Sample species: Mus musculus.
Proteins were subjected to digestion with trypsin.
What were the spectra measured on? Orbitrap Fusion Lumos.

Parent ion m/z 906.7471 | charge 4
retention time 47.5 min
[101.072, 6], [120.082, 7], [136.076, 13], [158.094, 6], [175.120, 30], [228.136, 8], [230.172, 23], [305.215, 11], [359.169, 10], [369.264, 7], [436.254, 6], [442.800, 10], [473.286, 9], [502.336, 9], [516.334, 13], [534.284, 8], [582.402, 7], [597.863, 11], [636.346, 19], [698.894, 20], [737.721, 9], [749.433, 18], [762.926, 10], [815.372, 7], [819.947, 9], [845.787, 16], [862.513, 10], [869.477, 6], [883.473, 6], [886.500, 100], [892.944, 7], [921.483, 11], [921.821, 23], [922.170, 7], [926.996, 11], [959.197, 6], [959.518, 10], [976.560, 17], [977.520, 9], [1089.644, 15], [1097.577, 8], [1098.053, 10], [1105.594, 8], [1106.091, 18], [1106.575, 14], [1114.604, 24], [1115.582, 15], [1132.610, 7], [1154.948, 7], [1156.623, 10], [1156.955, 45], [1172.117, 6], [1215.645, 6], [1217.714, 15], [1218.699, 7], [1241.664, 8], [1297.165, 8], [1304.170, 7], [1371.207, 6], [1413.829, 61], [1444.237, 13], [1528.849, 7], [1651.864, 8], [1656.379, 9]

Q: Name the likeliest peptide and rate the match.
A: (tmtpro)-K(tmtpro)FFYSDQNVDSRDPVQLNLLYVQAR
Confidence in the match: very strong, 99%
Close rivals: none

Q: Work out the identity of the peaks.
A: 101.072: immonium Q, 120.082: immonium F, 136.076: immonium Y, 158.094: y1-NH3, 175.120: y1, 228.136: VQ internal, 305.215: cleaved tag, 359.169: DSR internal, 369.264: b1++, 442.800: b2++, 473.286: y4, 516.334: b3++, 597.863: b4++, 636.346: y5, 698.894: b6++, 737.721: b13+++, 749.433: y6, 762.926: b7++, 819.947: b8++, 845.787: b16+++, 862.513: y7, 869.477: b9++, 883.473: b17+++, 886.500: y15++, 921.483: b18+++, 921.821: b18+++ M+1, 926.996: b10++, 959.197: b19+++, 959.518: y8-NH3, 976.560: y8, 1089.644: y9, 1097.577: b13-NH3++, 1105.594: y19-H2O++, 1106.091: b13++, 1114.604: y19++, 1172.117: y20++, 1215.645: y21++, 1217.714: y10, 1297.165: y22++, 1413.829: y12, 1444.237: y24++, 1528.849: y13

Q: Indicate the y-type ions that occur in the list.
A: y1, y4, y5, y6, y7, y8, y9, y10, y12, y13, y15, y19, y20, y21, y22 and y24.

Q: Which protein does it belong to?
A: Talin-1 (Tln1, P26039), residues 196 to 220 (not unique: other genes encoding it, 1).

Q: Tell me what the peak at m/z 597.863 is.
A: The peak at m/z 597.863 comes from b4++, that is, the first 4 residues (KFFY), charge 2+.